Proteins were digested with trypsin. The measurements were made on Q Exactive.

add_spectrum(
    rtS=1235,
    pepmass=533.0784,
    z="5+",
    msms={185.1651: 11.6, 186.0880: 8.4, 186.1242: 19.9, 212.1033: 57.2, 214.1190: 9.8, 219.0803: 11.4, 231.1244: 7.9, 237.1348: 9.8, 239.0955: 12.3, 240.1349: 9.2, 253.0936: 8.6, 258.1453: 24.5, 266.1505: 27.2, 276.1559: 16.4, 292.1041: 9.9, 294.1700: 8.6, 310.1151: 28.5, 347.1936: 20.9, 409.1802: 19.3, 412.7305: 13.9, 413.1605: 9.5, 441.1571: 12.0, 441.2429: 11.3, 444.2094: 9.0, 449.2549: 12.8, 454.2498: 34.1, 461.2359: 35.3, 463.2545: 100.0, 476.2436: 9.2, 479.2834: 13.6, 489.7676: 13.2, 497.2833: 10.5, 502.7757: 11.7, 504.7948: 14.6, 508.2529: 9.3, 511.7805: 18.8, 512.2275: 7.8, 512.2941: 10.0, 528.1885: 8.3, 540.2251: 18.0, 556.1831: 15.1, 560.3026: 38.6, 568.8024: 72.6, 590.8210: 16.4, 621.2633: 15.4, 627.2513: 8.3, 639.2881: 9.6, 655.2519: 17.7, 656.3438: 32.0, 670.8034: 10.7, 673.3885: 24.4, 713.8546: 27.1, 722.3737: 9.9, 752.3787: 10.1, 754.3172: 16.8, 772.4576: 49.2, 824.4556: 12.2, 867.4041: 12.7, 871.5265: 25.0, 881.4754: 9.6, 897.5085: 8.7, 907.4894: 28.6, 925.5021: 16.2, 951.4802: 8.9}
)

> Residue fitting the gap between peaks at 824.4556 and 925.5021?
The residue matching the gap of 101.0465 is threonine (T), residue mass 101.0477.

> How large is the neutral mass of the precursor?
2660.356 Da, which is the difference m/z − 1.00728 multiplied by 5.

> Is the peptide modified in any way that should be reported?
The answer is no.

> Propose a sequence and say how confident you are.
  GKHRPTFTPNVDMGDHVVIVNAEK - 99%

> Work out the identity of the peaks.
186.0880: int(NA)
186.1242: b2
212.1033: int(PN)
214.1190: int(NV)
231.1244: y4 2+
237.1348: int(HV)
253.0936: int(DH)
258.1453: y2-H2O
276.1559: y2
294.1700: int(HR)
310.1151: int(GDH)
347.1936: y3
412.7305: b7 2+
441.1571: int(MGDH)
444.2094: y4-NH3
454.2498: b8-H2O 2+
461.2359: y4
463.2545: b8 2+
476.2436: y13 3+
479.2834: b4
502.7757: b9-H2O 2+
504.7948: y9 2+
511.7805: b9 2+
560.3026: y5
568.8024: b10 2+
590.8210: y11 2+
656.3438: y12 2+
673.3885: y6
713.8546: y13 2+
772.4576: y7
824.4556: b7
871.5265: y8
897.5085: a8
907.4894: b8-H2O
925.5021: b8

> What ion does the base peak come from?
The peak at m/z 463.2545 is assigned to b8 2+, which represents the first 8 residues (GKHRPTFT), charge 2+.

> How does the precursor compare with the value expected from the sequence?
The error is +2.4 ppm, given a calculated m/z of 533.0771.

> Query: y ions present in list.
y2, y3, y4, y5, y6, y7, y8, y9, y11, y12 and y13.